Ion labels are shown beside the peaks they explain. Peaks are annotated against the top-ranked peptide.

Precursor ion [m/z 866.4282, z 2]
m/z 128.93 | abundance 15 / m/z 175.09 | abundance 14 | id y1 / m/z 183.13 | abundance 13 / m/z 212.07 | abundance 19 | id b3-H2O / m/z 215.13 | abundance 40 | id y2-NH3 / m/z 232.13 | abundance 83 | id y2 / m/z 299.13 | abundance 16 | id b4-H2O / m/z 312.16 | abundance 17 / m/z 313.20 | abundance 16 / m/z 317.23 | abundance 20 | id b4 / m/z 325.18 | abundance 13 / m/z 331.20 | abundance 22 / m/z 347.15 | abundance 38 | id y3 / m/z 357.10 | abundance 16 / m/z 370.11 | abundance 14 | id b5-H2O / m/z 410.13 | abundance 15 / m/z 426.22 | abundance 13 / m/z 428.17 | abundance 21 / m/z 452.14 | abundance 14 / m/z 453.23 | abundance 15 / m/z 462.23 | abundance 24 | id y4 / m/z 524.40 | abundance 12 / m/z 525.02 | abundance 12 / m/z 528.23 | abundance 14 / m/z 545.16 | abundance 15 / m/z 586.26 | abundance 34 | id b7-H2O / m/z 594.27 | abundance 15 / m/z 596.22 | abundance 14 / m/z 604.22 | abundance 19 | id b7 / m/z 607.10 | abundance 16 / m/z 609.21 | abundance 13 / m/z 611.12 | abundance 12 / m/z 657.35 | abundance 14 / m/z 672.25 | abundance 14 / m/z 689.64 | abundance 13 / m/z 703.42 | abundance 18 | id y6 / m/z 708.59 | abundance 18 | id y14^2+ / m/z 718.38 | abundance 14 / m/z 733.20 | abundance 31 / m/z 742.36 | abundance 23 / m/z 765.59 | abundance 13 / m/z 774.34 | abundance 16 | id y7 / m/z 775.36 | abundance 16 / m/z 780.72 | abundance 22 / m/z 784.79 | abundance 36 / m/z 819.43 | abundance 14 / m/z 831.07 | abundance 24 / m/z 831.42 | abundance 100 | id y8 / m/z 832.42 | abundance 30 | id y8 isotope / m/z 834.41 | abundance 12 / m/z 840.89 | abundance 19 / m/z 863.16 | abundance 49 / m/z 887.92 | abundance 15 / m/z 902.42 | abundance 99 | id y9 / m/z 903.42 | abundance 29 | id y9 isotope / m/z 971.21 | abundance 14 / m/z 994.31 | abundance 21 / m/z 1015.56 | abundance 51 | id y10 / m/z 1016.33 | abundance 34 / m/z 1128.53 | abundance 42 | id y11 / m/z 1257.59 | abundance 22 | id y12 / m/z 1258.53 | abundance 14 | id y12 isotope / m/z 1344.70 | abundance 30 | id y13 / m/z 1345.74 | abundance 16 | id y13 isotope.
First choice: GTASASEILAGALQDN[Deamidated]GR (99%)
Modifications: deamidation on N16
Error: -1.0 ppm
Intensity explained: 53%
Backbone bonds with an ion: 13 of 17
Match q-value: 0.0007
Protein: Carboxyl-terminal-processing protease (Tery_1138, Q116S4)
Position in protein: 308-325
Protein's organism: Trichodesmium erythraeum

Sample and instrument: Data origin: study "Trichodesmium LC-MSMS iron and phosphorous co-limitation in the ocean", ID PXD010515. Material from Trichodesmium erythraeum IMS101 was analysed. Conditions of this sample: strain: IMS101. Protease: trypsin. Run on Orbitrap Fusion. Low-resolution MS/MS; allow 0.5 m/z on fragment masses.